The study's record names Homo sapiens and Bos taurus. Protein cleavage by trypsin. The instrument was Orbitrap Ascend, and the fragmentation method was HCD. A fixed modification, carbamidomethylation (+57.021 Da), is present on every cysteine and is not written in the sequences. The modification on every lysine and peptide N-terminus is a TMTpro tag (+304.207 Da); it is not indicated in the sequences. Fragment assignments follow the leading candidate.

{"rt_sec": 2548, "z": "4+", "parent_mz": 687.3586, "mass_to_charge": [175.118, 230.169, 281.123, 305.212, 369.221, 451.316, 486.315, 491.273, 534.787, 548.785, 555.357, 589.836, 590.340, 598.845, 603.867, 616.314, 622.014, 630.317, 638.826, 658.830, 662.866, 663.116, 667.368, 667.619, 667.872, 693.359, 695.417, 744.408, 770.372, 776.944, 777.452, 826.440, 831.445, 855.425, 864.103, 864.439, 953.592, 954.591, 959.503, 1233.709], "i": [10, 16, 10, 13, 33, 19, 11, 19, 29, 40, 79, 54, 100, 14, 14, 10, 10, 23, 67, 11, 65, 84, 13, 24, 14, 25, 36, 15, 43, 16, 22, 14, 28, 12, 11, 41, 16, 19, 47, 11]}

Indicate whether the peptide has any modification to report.
Yes, the following: phosphorylation on S14.

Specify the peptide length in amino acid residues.
Residues: 18.

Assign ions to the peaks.
590.340: b3
663.116: p-H3PO4^4+i
555.357: y4^2
662.866: p-H3PO4^4
959.503: b8
770.372: b14-H3PO4^2
548.785: b9^2
695.417: y8-H3PO4^2
630.317: b10^2
777.452: y9-H3PO4^2+i
451.316: y1
491.273: b2
776.944: y9-H3PO4^2
744.408: b5
305.212: intact tag
658.830: b11^2

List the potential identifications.
GEVPGGSAHYGGPS[Phospho]PEKK [98%]

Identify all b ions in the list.
b2, b3, b5, b8, b9, b10 and b11.

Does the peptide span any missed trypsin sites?
Cleavage did not occur after K17; the total is 1.

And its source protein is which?
ATP-dependent DNA helicase Q5 (RECQL5, O94762, Homo sapiens), residues 714 to 731.